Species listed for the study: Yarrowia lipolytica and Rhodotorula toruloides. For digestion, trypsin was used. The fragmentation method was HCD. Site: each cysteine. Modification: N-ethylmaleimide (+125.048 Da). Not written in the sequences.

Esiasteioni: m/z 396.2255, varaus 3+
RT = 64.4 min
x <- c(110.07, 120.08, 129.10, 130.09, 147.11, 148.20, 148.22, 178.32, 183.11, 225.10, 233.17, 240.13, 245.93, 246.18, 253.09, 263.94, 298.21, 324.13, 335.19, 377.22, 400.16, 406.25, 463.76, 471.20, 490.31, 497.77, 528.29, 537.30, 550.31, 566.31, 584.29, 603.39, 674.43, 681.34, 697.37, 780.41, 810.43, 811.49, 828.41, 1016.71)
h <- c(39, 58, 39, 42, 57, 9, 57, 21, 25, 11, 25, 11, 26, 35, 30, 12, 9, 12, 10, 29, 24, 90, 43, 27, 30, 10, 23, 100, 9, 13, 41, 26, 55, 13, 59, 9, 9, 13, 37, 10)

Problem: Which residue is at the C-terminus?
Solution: K, lysine.

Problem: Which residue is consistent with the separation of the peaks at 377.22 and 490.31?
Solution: A gap of 113.09 fits leucine or isoleucine (L/I), residue mass 113.08.

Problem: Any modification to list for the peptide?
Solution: Modifications to report: none.

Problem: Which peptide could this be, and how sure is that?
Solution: LFDHAILMVK
Estimated confidence: 0.99

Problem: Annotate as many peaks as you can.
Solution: 110.07 immonium H | 120.08 immonium F | 129.10 y1-H2O | 130.09 y1-NH3 | 147.11 y1 | 225.10 internal DH-CO | 233.17 a2 | 246.18 y2 | 253.09 internal DH | 298.21 internal AIL | 324.13 internal DHA | 377.22 y3 | 400.16 internal FDH | 406.25 y7++ | 463.76 y8++ | 471.20 internal FDHA | 490.31 y4 | 528.29 y9-H2O++ | 537.30 y9++ | 584.29 b5 | 603.39 y5 | 674.43 y6 | 697.37 b6 | 811.49 y7

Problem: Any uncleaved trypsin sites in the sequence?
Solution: Zero.